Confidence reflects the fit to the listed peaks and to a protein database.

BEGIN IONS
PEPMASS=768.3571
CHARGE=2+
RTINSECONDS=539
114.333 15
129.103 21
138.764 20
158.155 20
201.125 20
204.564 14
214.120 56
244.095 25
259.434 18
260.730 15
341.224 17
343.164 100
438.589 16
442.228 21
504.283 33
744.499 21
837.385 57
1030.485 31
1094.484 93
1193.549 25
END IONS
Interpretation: VNEVEQGEM(ox)SAQAK [fairly high, 90%]
Molecular formula: C61H102N18O26S; Calculated monoisotopic mass: 1534.6933 Da; Taxon: Acididesulfobacillus acetoxydans
Peak identities: 129.10 = y1-18; 201.13 = y2-17; 214.12 = b2; 244.10 = int. NE; 343.16 = b3; 442.23 = b4; 504.28 = y5; 837.39 = y8; 1030.49 = y10-64; 1094.48 = y10; 1193.55 = y11

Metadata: Sample from Acididesulfobacillus acetoxydans. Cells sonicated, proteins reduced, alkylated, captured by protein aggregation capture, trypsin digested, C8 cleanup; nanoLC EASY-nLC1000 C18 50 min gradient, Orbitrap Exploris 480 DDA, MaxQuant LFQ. Recorded for this sample: strain: DSM 29876; material: cells; medium: anoxic basal medium with glycerol and yeast extract; time: mid-exponential phase; treatment: nitrate as electron acceptor (20 mM nitrate). Peptides were generated by digestion with trypsin. MS2 spectra: HCD, acquired on Orbitrap Exploris 480.